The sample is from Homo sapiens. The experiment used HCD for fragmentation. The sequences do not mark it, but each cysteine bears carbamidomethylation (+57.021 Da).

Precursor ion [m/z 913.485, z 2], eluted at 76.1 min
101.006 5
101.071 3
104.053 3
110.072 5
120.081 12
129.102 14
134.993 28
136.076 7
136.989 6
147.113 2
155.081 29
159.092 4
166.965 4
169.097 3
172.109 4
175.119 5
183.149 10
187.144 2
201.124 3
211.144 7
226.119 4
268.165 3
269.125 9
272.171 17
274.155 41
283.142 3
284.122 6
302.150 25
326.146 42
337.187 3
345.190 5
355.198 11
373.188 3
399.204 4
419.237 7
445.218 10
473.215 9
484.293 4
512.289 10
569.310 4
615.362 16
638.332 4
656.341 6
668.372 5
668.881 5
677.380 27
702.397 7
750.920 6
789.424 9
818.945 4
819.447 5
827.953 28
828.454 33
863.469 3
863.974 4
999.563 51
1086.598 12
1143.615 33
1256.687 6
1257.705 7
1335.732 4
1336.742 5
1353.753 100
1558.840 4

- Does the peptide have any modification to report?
  Yes, carbamylation on the N-terminus.

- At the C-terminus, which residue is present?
  Arginine (R)

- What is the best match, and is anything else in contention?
  1. (+43.01)-GAPGFPLGSPLSSPVFPR (high)

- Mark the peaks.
  175.12 = y1; 272.17 = y2; 419.24 = y3; 615.36 = y5; 702.40 = y6; 789.42 = y7; 999.56 = y9; 1086.60 = y10; 1143.62 = y11; 1353.75 = y13; 677.38 = y13++; 750.92 = y14++; 827.95 = y16++; 863.47 = y17++; 269.13 = b3; 326.15 = b4; 473.22 = b5; 1335.73 = y13-H2O; 668.37 = y13-H2O++; 818.95 = y16-H2O++; 445.22 = a5; 155.08 = internal PG; 169.10 = internal AP; 183.15 = internal PL-CO; 201.12 = internal LS; 211.14 = internal PL; 226.12 = internal APG; 268.17 = internal PLG; 302.15 = internal PGF; 355.20 = internal PLGS; 373.19 = internal APGF; 399.20 = internal PGFP; 512.29 = internal PGFPL; 569.31 = internal PGFPLG; 120.08 = Imm-F; 819.45 = y16-H2O++ isotope; 828.45 = y16++ isotope; 863.97 = y17++ isotope; 1336.74 = y13-H2O isotope